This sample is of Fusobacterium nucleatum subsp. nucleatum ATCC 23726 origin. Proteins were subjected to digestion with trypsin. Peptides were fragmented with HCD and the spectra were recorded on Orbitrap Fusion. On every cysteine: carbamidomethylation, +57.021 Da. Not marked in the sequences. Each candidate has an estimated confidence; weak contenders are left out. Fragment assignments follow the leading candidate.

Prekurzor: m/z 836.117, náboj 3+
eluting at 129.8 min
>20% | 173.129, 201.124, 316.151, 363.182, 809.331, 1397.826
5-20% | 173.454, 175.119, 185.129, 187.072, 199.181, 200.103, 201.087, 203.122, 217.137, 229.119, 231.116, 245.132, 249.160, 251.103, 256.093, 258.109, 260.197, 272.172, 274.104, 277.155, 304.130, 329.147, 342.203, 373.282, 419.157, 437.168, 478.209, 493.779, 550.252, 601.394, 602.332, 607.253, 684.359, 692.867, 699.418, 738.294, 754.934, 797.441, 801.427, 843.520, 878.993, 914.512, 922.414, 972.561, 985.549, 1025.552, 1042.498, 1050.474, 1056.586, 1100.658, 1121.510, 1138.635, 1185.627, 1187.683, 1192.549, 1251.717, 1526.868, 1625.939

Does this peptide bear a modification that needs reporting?
No reportable modification.

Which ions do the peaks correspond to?
260.197 y2 +LK | 373.282 y3 +L | 601.394 y5 +LD | 843.520 y7 +EI | 972.561 y8 +E | 1100.658 y9 +K | 1187.683 y10 +S | 1397.826 y12 +PL | 699.418 y12²⁺ | 1526.868 y13 +E | 1625.939 y14 +V | 878.993 y15²⁺ +M | 201.124 b2 +SI | 316.151 b3 +D | 754.934 y13-H2O²⁺ | 173.129 a2 | 256.093 internal DAS-H2O | 274.104 internal DAS | 342.203 internal ILD | 437.168 internal DASY | 684.359 internal PLSKEE

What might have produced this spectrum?
SIDASYIMVEPLSKEEILDLLK
Est. probability: 0.99
Probable co-eluting peptide: KGTPFAAQIAAEQAAQIAMENGMR, 3+, precursor 835.42. Ions: 175.119 y1 | 363.182 y3 | 602.332 b6 | 801.427 b8 | 914.512 b9 | 985.549 b10 | 1056.586 b11 | 1185.627 b12